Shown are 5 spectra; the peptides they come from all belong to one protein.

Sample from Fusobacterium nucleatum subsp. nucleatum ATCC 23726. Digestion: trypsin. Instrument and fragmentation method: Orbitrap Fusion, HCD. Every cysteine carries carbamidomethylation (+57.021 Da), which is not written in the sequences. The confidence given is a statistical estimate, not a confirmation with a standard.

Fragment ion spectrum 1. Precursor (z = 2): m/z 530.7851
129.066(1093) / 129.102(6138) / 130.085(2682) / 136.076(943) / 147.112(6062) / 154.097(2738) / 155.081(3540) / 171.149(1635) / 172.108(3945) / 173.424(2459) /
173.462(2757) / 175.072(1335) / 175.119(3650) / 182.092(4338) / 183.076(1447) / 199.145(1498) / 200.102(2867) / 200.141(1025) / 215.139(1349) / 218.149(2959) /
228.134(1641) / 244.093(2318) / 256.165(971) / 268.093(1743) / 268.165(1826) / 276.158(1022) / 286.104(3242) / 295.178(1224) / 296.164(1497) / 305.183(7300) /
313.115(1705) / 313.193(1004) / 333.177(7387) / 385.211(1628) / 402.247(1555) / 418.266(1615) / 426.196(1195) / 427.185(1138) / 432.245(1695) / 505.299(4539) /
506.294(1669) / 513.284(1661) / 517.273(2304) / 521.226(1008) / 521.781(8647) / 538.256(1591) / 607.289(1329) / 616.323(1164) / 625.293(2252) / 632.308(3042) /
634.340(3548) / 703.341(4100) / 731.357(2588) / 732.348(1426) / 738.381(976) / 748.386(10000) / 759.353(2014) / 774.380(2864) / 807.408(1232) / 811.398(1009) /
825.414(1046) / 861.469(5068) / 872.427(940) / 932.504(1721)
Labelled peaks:
129.10  y_1-18
130.09  y_1-17
147.11  y_1
172.11  a_2
182.09  b_2-18
183.08  b_2-17
200.10  b_2
200.14  y_2-18
218.15  y_2
228.13  int(IN)
244.09  int(NE)
295.18  b_3-18
296.16  b_3-17
305.18  y_3
418.27  y_4
505.30  y_5
521.78  p-18(2+)
538.26  b_5-18
616.32  y_6-18
625.29  b_6-18
634.34  y_6
731.36  y_7-17
738.38  b_7-18
748.39  y_7
825.41  b_8-18
861.47  y_8
932.50  y_9
Possible peptides: {"QAINESISAK": 0.85, "QAINESLSAK": 0.15}

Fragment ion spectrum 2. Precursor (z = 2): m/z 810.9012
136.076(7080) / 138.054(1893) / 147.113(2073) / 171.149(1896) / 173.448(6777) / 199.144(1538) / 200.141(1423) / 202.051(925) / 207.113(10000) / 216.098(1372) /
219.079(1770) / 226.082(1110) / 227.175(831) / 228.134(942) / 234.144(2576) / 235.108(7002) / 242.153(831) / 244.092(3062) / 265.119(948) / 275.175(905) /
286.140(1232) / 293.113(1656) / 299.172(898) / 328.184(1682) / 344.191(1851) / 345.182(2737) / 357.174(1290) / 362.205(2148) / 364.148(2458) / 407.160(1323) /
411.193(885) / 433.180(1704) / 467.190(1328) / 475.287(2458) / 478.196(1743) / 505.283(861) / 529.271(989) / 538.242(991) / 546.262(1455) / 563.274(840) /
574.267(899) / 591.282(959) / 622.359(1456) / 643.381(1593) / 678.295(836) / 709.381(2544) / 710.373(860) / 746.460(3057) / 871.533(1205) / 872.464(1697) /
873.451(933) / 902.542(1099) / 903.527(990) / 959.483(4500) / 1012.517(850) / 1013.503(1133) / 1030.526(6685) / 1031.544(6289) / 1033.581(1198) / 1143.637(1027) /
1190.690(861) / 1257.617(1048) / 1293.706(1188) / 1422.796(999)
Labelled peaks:
136.08  imm Y
147.11  y_1
200.14  int(NI-28)
207.11  a_2
216.10  int(QS)
226.08  int(EN-18)
228.13  int(NI)
234.14  y_2
235.11  b_2
244.09  int(EN)
265.12  int(YE-28)
293.11  int(YE)
299.17  int(NIA)
344.19  y_3-18
345.18  y_3-17
362.21  y_3
364.15  b_3
407.16  int(YEN)
475.29  y_4
478.20  b_4
591.28  b_5
622.36  y_5
709.38  y_6
872.46  y_7
959.48  y_8
1012.52  y_9-18
1013.50  y_9-17
1030.53  y_9
Possible peptides: {"AYENIASYSFLQSK": 0.99}

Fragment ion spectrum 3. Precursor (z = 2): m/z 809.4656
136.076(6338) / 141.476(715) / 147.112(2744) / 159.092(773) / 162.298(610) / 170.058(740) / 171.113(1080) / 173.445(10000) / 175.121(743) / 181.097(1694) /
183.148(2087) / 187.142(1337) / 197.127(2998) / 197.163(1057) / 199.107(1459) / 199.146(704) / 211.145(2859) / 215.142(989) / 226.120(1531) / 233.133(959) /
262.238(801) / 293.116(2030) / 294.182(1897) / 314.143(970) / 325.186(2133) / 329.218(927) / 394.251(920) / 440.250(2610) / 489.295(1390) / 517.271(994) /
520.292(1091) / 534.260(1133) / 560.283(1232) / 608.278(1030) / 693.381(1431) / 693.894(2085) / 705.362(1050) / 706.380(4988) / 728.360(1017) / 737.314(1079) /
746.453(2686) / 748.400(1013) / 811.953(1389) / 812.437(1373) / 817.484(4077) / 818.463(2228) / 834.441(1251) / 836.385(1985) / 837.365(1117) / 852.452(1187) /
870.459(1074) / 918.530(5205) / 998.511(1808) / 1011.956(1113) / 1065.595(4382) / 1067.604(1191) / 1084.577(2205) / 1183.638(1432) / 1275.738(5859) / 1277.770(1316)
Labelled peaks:
147.11  y_1
187.14  a_2
197.13  b_2-18
215.14  b_2
325.19  b_3-18
440.25  b_4
489.30  y_5
693.38  y_14-18(2+)
693.89  y_14-17(2+)
817.48  y_9
918.53  y_10
998.51  b_10-18
1065.60  y_11
1275.74  y_13
Possible peptides: {"LTQPLFTGGTITAGIK": 0.99}

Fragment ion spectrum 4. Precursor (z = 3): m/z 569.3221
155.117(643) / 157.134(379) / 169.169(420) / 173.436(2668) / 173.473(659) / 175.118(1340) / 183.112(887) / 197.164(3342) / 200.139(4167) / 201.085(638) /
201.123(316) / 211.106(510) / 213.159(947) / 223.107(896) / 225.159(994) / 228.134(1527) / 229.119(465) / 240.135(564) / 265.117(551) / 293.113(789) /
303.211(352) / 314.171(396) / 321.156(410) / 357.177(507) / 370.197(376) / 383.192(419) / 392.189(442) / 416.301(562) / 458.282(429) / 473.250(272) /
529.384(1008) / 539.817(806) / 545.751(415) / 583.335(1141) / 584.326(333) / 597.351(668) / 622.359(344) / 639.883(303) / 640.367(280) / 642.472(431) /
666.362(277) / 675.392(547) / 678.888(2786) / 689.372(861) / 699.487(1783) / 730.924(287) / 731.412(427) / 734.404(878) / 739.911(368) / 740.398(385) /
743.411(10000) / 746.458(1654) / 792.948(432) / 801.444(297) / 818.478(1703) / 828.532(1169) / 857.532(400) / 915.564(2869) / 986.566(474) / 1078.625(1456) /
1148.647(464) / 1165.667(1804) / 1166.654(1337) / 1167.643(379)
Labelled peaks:
175.12  y_1
200.14  a_2
211.11  b_2-17
228.13  b_2
303.21  y_2
314.17  int(LEA)
357.18  b_3
416.30  y_3
458.28  y_8(2+)
529.38  y_4
539.82  y_9(2+)
583.34  y_10(2+)
639.88  y_11(2+)
642.47  y_5
675.39  y_12(2+)
699.49  y_6
731.41  y_13-17(2+)
739.91  y_13(2+)
828.53  y_7
915.56  y_8
1078.63  y_9
1148.65  y_10-17
1165.67  y_10
Possible peptides: {"NLEALSYSEGILLKR": 0.99}

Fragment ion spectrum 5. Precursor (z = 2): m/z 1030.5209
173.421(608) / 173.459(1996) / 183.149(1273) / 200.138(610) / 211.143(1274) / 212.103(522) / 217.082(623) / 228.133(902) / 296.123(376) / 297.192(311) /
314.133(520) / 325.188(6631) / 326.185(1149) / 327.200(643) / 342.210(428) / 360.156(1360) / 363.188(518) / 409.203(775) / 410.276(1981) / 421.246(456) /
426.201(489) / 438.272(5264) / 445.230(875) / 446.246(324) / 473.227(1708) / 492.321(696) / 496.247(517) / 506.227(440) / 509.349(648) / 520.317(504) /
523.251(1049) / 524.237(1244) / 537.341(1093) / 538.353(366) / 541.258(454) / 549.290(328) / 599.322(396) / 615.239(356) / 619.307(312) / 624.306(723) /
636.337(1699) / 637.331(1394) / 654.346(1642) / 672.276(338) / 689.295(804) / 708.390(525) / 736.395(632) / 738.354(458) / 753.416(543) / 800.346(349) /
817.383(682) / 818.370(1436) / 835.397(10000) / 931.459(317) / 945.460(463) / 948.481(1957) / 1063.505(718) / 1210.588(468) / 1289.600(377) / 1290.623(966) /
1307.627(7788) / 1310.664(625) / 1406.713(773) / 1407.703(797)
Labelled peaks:
183.15  int(PL-28)
200.14  int(LN-28)
211.14  int(PL)
212.10  int(PN)
217.08  b_2
228.13  int(LN)
296.12  b_3-18
314.13  b_3
325.19  int(PLN)
360.16  int(PFD)
363.19  y_3
409.20  b_4-18
438.27  int(PLNL)
523.25  b_5-18
524.24  b_5-17
537.34  int(PLNLV)
541.26  b_5
624.31  y_5
636.34  b_6-18
637.33  b_6-17
654.35  b_6
689.30  int(PNNFSE)
736.40  b_7-17
738.35  y_6
753.42  b_7
817.38  y_7-18
818.37  y_7-17
835.40  y_7
931.46  y_8-17
948.48  y_8
1063.51  y_9
1210.59  y_10
1289.60  y_11-18
1290.62  y_11-17
1307.63  y_11
1406.71  y_12
Possible peptides: {"SEPLNLVPFDIPNNFSEK": 0.99}

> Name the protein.
Outer membrane efflux protein (tolC, D5REV9).

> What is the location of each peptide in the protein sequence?
LTQPLFTGGTITAGIK (97-112), AYENIASYSFLQSK (116-129), NLEALSYSEGILLKR (149-163), SEPLNLVPFDIPNNFSEK (218-235), QAINESISAK (244-253).

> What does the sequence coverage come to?
Sequence coverage is 17% (73 of 423 residues).